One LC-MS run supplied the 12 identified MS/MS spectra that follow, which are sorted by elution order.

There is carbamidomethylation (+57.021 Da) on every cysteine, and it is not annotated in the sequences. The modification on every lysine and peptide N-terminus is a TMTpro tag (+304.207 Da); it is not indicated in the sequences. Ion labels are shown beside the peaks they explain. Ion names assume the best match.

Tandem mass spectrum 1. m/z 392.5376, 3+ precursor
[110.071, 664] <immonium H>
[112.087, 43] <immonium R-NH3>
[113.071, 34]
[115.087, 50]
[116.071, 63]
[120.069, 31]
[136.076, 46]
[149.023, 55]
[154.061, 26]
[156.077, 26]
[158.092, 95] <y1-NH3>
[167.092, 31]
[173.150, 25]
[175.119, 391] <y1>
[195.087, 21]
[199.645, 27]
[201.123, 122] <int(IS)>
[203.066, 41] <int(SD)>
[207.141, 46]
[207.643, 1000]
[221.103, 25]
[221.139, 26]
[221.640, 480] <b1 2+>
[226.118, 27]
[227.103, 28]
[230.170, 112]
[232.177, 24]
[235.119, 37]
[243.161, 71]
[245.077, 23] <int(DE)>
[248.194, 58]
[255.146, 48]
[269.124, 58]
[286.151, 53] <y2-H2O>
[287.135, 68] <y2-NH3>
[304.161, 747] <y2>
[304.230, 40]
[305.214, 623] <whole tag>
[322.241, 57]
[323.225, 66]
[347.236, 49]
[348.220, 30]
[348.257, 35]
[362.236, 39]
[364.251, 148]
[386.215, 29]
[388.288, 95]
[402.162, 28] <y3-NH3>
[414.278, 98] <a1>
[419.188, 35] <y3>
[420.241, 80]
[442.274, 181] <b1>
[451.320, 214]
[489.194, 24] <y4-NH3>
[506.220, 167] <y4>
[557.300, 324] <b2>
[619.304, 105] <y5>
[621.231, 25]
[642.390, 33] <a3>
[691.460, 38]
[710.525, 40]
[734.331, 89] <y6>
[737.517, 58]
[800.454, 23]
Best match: HDISDER (99%)
From protein: RNA-binding protein 5 (Rbm5, Q91YE7)
Stretches of unproven order: none

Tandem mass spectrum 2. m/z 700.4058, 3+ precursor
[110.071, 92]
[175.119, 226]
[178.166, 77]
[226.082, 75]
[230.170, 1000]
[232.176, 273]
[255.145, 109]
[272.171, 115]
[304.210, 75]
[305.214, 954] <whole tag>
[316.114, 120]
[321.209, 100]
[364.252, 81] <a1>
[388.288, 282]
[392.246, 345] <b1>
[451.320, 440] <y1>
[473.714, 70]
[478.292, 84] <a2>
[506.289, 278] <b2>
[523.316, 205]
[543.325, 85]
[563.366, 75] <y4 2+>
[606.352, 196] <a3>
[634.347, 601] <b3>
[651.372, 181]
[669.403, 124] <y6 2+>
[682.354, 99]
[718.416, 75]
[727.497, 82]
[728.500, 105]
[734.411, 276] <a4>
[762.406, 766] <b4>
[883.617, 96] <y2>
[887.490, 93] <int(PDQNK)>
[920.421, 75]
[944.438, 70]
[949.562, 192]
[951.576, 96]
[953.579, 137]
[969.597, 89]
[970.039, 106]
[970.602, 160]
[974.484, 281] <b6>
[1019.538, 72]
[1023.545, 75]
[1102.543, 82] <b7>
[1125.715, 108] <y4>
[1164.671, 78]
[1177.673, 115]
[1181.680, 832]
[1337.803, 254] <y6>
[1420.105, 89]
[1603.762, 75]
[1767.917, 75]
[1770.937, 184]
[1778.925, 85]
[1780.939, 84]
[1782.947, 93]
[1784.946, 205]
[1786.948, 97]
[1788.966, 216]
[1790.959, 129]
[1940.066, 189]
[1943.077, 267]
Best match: SNQQPDQNKK (99%)
From protein: KIAA0040 (4930523C07Rik, Q8CE67)
Stretches of unproven order: P5-D6

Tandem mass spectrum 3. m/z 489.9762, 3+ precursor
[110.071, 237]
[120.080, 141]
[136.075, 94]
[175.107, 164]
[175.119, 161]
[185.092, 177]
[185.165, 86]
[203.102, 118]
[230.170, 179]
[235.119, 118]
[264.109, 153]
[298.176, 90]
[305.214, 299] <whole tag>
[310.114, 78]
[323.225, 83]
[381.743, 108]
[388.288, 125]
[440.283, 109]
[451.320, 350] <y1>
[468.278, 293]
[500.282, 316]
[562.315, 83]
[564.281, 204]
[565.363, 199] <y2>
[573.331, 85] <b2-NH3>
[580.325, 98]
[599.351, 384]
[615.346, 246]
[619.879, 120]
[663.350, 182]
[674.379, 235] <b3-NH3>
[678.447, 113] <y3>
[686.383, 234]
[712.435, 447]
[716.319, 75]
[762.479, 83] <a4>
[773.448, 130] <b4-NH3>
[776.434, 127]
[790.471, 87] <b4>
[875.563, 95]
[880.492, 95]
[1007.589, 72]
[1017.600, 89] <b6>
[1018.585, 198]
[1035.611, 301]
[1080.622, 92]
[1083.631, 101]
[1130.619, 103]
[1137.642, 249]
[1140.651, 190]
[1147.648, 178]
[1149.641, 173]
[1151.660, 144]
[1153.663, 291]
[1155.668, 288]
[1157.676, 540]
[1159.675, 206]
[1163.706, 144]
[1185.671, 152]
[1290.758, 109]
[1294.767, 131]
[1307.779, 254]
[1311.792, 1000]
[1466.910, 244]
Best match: RETVINK (90%)
From protein: Cation-independent mannose-6-phosphate receptor (Igf2r, Q07113)
Stretches of unproven order: R1-V4

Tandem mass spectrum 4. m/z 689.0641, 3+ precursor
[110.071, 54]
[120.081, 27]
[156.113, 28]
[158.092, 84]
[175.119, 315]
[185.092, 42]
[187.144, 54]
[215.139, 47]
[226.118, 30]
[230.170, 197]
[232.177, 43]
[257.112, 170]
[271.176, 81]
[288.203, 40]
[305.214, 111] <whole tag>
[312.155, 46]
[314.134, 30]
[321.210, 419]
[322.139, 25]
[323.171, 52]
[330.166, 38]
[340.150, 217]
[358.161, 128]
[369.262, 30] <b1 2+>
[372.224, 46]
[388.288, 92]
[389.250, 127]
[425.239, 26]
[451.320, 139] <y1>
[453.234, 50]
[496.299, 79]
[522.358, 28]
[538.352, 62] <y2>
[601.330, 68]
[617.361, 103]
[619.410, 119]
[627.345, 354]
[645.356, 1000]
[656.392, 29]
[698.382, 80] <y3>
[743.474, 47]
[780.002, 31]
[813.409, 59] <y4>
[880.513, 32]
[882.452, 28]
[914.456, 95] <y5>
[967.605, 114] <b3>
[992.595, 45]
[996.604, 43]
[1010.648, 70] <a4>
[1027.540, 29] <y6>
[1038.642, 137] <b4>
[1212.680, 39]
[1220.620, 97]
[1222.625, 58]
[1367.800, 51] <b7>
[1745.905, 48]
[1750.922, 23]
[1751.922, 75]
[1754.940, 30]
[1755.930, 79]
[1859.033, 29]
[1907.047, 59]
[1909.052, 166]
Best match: KETAITDCSK (90%)
From protein: Tetratricopeptide repeat protein 1 (Ttc1, Q91Z38)
Stretches of unproven order: E2-T3

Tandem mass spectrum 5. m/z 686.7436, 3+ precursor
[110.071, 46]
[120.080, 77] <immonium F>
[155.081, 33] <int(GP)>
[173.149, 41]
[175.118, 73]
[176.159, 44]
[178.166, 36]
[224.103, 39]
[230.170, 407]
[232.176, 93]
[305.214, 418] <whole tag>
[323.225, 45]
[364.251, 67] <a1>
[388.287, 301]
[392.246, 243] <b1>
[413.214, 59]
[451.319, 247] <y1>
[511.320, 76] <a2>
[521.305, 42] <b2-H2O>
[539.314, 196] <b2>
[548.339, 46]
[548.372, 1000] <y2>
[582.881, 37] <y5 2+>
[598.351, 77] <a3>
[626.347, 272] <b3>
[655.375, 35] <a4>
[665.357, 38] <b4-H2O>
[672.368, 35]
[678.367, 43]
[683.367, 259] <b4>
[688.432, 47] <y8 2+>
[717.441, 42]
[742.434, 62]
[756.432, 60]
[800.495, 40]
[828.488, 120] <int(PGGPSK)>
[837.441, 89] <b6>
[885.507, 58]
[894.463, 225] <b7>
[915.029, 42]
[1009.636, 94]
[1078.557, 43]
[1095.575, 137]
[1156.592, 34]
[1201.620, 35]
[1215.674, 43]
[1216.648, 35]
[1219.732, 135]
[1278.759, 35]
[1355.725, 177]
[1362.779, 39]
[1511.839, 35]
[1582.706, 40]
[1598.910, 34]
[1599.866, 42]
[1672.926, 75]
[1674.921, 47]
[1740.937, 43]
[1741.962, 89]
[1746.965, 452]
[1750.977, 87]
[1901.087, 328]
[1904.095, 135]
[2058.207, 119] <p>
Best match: SFSGPGGPSKPK (99%)
From protein: Tether containing UBX domain for GLUT4 (Aspscr1, Q8VBT9)
Stretches of unproven order: P5-G6, P8-K10

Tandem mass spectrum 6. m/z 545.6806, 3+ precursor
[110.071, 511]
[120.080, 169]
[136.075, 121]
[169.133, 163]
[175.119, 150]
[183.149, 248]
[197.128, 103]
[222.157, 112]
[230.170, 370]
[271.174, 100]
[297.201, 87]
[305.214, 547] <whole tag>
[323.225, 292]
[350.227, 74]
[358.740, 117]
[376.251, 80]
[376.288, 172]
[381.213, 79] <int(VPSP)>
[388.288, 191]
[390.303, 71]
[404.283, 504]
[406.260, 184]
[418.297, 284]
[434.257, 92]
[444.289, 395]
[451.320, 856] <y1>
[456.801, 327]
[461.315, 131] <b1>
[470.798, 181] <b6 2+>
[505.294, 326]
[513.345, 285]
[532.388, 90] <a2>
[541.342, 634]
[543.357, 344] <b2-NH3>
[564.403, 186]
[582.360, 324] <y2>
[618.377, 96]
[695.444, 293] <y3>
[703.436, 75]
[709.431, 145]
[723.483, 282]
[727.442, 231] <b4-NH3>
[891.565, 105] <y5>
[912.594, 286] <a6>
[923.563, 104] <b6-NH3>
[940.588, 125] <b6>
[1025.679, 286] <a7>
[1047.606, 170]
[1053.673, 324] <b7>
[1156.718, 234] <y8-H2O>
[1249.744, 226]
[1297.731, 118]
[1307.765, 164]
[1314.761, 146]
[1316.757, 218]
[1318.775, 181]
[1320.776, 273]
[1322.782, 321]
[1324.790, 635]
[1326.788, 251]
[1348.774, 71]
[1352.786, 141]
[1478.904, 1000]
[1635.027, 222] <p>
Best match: RVPSPVLMK (99%)
From protein: RRP12-like protein (Rrp12, Q6P5B0)
Stretches of unproven order: V2-S4, P5-V6

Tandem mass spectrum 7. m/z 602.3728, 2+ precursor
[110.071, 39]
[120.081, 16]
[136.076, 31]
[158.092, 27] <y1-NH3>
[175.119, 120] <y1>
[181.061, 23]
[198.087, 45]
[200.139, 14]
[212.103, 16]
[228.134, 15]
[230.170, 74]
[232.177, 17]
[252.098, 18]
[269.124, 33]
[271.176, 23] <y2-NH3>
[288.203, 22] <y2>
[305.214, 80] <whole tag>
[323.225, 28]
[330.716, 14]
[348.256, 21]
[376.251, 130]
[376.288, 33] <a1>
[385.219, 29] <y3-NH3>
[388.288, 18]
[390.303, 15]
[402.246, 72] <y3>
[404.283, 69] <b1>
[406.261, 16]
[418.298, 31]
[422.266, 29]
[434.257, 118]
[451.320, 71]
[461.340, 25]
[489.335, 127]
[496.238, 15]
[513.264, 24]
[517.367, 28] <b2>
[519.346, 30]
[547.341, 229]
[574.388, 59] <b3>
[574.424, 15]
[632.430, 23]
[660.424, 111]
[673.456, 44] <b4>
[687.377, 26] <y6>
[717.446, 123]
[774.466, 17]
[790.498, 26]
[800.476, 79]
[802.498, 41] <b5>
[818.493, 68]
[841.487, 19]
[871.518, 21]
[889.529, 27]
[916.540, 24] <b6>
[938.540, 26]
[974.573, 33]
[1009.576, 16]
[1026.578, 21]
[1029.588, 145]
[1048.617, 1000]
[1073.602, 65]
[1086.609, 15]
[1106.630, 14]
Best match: VIGVENLR (99%)
From protein: Choline dehydrogenase, mitochondrial (Chdh, Q8BJ64)
Stretches of unproven order: none

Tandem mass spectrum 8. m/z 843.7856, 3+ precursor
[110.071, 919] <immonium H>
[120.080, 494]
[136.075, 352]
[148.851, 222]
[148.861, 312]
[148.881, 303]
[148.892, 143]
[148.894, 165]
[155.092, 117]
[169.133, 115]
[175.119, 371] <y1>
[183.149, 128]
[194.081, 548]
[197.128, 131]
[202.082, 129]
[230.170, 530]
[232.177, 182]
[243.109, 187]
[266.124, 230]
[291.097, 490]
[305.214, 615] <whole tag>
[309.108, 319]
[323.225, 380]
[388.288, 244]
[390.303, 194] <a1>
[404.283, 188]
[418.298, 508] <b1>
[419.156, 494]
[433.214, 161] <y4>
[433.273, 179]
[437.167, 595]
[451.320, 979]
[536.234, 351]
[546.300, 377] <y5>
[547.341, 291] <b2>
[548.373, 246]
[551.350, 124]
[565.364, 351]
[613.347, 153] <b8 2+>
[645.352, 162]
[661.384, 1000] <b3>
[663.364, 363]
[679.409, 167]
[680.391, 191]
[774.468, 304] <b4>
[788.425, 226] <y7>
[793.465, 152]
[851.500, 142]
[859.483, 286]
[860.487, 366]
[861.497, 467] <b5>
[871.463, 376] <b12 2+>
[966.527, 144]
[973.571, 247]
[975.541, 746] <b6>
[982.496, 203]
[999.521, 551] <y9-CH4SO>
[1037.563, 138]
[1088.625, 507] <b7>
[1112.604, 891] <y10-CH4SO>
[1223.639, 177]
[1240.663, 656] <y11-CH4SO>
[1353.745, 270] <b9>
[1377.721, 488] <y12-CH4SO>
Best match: IENISNLHQLQM(ox)LELGSNR (99%)
From protein: Protein phosphatase 1 regulatory subunit 7 (Ppp1r7, Q3UM45)
Stretches of unproven order: L10-M12, L13-E14, G16-N18

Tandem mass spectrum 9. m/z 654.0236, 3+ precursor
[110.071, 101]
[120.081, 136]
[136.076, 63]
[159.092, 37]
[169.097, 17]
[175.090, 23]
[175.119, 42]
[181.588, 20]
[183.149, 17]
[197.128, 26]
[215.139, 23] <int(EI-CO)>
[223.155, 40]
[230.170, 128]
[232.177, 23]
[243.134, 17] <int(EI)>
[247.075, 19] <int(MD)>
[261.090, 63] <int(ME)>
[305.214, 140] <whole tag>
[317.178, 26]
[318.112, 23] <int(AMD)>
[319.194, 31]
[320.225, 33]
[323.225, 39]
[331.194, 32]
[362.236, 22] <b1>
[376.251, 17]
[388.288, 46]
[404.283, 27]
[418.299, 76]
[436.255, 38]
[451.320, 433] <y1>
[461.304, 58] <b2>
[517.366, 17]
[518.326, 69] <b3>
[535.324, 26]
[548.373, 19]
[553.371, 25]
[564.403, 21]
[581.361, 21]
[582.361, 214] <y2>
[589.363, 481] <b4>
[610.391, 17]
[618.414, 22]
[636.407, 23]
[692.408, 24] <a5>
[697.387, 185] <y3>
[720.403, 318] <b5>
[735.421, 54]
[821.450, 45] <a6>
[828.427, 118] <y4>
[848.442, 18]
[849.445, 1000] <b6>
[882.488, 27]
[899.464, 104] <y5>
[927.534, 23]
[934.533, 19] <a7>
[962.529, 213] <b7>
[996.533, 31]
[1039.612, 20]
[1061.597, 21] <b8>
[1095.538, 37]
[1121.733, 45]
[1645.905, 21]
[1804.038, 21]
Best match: GVGAMEIVAMDMK (99%)
Stretches of unproven order: none

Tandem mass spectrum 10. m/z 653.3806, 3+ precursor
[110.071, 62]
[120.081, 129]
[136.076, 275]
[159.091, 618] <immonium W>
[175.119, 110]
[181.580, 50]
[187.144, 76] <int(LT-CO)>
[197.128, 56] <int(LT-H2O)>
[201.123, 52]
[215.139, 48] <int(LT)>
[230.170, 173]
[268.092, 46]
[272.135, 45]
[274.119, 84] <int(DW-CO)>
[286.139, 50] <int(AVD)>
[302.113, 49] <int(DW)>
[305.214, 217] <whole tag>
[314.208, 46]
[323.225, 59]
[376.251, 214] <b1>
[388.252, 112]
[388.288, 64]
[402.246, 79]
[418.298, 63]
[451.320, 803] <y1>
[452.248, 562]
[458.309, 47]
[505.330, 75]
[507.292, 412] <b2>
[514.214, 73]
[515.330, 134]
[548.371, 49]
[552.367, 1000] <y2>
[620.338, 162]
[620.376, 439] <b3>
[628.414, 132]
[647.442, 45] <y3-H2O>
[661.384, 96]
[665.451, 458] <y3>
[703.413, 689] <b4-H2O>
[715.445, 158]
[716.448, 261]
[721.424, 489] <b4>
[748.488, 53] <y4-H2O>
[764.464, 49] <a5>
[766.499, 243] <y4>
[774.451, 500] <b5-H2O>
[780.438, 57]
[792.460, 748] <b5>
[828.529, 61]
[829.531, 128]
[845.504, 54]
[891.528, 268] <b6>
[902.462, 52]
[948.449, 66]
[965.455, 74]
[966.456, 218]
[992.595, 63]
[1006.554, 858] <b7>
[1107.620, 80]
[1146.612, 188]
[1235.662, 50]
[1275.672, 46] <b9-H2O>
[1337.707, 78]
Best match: AMLTAVDWTLTK (99%)
Stretches of unproven order: none

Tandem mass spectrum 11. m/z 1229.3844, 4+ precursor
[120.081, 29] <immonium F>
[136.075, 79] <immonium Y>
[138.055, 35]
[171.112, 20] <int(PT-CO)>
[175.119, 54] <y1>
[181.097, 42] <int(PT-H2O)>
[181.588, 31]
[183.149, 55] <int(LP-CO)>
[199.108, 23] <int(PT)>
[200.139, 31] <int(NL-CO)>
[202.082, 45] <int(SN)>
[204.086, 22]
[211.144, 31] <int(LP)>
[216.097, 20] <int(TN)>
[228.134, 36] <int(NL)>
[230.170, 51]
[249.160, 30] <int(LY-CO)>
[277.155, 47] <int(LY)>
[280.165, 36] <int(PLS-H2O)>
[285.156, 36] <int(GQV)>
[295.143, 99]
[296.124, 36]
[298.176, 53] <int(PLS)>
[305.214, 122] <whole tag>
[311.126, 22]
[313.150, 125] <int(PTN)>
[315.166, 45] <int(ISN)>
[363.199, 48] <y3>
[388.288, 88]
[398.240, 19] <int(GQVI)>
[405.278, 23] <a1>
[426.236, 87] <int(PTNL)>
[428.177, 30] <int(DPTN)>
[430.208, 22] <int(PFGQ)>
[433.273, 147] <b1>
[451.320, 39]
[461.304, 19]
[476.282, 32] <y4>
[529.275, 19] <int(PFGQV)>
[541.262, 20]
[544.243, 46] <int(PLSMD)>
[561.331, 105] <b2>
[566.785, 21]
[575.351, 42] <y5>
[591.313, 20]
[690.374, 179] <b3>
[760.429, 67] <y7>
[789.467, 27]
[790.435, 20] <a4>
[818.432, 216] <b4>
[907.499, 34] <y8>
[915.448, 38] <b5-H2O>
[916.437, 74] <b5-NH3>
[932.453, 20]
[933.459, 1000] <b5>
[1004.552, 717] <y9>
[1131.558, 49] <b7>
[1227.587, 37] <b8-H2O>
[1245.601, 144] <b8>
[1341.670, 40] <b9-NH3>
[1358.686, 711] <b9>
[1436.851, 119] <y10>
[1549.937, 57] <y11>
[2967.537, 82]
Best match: QQEQDPTNLYISNLPLSMDEQELENMLKPFGQVISTR (90%)
From protein: RNA-binding motif, single-stranded-interacting protein 1 (Rbms1, Q91W59)
Stretches of unproven order: P6-T7, Y10-M26, G31-Q32, S35-T36

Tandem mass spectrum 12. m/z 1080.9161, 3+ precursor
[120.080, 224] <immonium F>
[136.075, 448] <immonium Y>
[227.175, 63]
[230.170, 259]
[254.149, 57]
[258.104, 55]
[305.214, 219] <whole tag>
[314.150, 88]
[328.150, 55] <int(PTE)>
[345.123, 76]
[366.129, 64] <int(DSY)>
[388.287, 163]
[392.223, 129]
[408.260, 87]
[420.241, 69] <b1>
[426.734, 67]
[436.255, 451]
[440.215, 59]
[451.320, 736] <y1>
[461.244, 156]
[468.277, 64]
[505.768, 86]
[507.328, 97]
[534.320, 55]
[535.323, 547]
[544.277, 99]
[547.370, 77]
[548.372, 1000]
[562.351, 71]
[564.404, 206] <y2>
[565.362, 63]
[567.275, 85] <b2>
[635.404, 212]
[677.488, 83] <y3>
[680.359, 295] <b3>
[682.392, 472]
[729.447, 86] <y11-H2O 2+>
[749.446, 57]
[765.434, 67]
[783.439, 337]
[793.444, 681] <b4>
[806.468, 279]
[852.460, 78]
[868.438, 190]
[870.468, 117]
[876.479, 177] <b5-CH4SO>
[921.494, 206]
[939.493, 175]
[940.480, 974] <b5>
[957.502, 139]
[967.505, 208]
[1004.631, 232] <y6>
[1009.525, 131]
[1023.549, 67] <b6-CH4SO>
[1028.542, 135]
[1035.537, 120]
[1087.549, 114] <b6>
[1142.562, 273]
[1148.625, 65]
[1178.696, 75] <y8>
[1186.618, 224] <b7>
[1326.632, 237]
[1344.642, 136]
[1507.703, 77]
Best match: DM(ox)IIM(ox)FVDSYDVILASSPTELLK (99%)
From protein: Multifunctional procollagen lysine hydroxylase and glycosyltransferase LH3 (Plod3, Q9R0E1)
Stretches of unproven order: D8-A15, P18-E20

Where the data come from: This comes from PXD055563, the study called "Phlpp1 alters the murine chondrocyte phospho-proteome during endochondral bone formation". The sample comes from Mus musculus. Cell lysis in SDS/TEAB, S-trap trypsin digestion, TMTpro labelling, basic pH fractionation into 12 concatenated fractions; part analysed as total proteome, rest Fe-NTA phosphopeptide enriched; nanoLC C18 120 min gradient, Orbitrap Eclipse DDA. Experimental condition: material: chondrocytes; extract: total protein (unenriched); fraction: 07. Digestion: trypsin.